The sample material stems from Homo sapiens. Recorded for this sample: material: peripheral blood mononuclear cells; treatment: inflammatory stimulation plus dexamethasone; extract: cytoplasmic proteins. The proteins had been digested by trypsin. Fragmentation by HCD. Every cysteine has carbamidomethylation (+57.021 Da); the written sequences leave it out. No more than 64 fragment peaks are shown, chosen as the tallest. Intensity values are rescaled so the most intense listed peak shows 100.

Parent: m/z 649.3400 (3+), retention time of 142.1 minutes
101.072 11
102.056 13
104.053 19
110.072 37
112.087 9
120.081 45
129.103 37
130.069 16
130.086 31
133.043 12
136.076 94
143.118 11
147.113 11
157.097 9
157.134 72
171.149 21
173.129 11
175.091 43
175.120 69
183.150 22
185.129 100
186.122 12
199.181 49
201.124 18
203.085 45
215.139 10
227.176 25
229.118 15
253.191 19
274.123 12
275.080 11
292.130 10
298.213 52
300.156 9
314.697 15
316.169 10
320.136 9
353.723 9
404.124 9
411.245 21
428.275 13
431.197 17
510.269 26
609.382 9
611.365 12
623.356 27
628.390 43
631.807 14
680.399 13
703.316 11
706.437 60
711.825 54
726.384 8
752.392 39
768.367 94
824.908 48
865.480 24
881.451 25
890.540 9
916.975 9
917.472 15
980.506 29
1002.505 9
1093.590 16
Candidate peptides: {"LALIICNEEFDSIPRR": "good"}
Modified residues: only the fixed ones
Chemical formula: C85H140N24O26S
Precursor mass error: -5.6 ppm
Intensity explained: 55%
Bond coverage: 10 of 15
Protein match: Caspase-1 (CASP1, P29466)
Residues: 164-179
Order taken from the database: N7-E8, E9-D11, S12-I13, P14-R15
Identified fragments:
m/z 102.06: E immonium
m/z 112.09: R-NH3 immonium
m/z 120.08: F immonium
m/z 133.04: C(cam) immonium
m/z 157.13: a2
m/z 173.13: internal SI-CO
m/z 175.12: y1
m/z 185.13: b2
m/z 199.18: internal LI-CO
m/z 201.12: internal SI
m/z 227.18: internal LI
m/z 274.12: internal IC
m/z 275.08: internal CN
m/z 298.21: b3
m/z 314.70: y5^2+
m/z 404.12: internal CNE
m/z 411.25: y3-NH3
m/z 428.28: y3
m/z 510.27: y8^2+
m/z 611.37: y5-NH3
m/z 628.39: y5
m/z 631.81: y10^2+
m/z 703.32: y11-NH3^2+
m/z 711.83: y11^2+
m/z 726.38: y6-NH3
m/z 768.37: y12^2+
m/z 824.91: y13^2+
m/z 881.45: y14^2+
m/z 916.98: y15^2+
m/z 917.47: y15^2+ isotope
m/z 1002.51: y8-NH3